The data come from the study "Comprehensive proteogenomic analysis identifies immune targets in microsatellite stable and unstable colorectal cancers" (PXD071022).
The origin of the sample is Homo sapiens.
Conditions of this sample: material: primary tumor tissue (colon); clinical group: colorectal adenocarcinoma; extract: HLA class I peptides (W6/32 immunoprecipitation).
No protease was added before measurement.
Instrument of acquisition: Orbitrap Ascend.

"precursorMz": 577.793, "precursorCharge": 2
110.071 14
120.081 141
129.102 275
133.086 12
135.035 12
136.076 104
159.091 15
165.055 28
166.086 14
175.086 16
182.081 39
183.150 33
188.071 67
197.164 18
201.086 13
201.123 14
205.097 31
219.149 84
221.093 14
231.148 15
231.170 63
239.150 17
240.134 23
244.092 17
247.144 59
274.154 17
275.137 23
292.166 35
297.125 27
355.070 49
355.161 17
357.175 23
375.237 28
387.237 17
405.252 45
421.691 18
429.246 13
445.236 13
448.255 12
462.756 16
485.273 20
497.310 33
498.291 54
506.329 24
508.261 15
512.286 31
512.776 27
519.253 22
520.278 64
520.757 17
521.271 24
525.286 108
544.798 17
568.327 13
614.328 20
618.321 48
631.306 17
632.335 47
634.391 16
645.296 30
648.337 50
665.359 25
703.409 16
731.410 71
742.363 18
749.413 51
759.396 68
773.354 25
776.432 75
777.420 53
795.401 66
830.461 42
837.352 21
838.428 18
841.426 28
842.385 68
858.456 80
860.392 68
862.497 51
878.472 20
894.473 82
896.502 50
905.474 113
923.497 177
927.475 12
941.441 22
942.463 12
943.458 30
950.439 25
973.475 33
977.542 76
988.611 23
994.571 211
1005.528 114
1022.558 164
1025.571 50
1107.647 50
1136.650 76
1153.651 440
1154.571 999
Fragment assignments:
  297.125 y2
  842.385 y7
  525.286 b4
  759.396 b6
  858.456 b7
  1005.528 b8
  508.261 b4-NH3
  742.363 b6-NH3
  841.426 b7-NH3
  830.461 a7
  1154.571 precursor
  120.081 immonium F
  136.076 immonium Y
Likeliest peptide: RRPDYAVFM [0.90]
Theoretical neutral mass: 1153.5702 Da
Share of listed intensity explained: 31%
Source protein: Frizzled-8 (FZD8, Q9H461)
Order not fixed by the main ion series: P3-D4, Y5-A6
Likely interfering peptide: KYIDQKFVL, charge 2, m/z 577.33; its peaks: y2 231.170, b2 292.166, b3 405.252, b4 520.278, y5 634.391, b5 648.337, y6 749.413, b6 776.432, y7 862.497, b7 923.497, y8 1025.571